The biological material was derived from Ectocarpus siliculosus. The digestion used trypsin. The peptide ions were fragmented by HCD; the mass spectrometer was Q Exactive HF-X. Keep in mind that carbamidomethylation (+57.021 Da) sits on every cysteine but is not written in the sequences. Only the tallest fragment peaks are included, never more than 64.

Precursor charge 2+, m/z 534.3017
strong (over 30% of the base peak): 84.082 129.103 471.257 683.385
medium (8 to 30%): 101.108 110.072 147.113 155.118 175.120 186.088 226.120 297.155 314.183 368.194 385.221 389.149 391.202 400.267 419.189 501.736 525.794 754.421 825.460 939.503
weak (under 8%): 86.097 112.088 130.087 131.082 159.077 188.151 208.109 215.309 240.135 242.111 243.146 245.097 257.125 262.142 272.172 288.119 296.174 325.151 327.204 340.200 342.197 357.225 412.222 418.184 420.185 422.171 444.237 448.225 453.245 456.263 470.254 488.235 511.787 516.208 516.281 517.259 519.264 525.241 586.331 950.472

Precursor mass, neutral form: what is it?
Neutral mass = 2 × (m/z − 1.00728) = 1066.589 Da.

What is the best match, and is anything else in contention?
KNAAPGEKPR (99%)

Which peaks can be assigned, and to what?
84.08 imm. K-NH3; 101.11 a1+; 112.09 imm. R-NH3; 175.12 y1+; 226.12 b2-NH3+; 240.14 internal-AAP; 243.15 b2+; 257.13 internal-NAA; 272.17 y2+; 296.17 b3-H2O+; 297.16 b3-NH3+; 314.18 b3+; 342.20 y6++; 357.23 a4+; 368.19 b4-NH3+; 385.22 b4+; 400.27 y3+; 412.22 internal-PGEK; 470.25 y9++; 525.79 prec-NH3++; 586.33 y5+; 683.39 y6+; 754.42 y7+; 825.46 y8+; 939.50 y9+

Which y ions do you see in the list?
y1, y2, y3, y5, y6, y7, y8 and y9.

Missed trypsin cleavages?
Yes; the enzyme missed 1, after K1.

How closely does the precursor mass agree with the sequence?
The deviation from the calculated m/z of 534.3014 is +0.5 ppm.